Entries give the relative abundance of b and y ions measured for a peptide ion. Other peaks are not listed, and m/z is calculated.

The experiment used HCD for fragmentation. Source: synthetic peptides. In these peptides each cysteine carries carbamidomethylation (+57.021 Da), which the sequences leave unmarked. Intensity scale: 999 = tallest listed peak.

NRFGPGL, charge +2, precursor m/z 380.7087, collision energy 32
132.102	340	y1
189.123	10	y2
238.124	10	b4(2+)
271.151	250	b2
286.176	200	y3
286.651	10	b5(2+)
315.161	30	b6(2+)
343.198	50	y4
418.220	80	b3
475.241	999	b4
572.294	20	b5
629.315	619	b6
646.367	60	y6

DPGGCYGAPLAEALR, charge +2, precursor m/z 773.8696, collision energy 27
175.119	40	y1
213.087	80	b2
270.108	80	b3
288.203	30	y2
327.130	140	b4
359.240	70	y3
487.161	240	b5
488.283	50	y4
559.320	70	y5
610.808	30	y11(2+)
650.224	200	b6
672.404	20	y6
707.245	120	b7
716.356	280	y14(2+)
769.457	999	y7
778.282	390	b8
840.494	190	y8
897.515	659	y9
1060.579	440	y10
1220.609	180	y11
1277.631	140	y12
1334.652	160	y13

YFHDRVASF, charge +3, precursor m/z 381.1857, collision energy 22
166.086	280	y1
253.118	50	y2
311.139	30	b2
360.167	70	b5(2+)
409.701	90	b6(2+)
416.209	30	y7(2+)
445.219	370	b7(2+)
448.198	20	b3
488.735	999	b8(2+)
489.743	190	y8(2+)
719.326	20	b5
818.394	10	b6
889.432	30	b7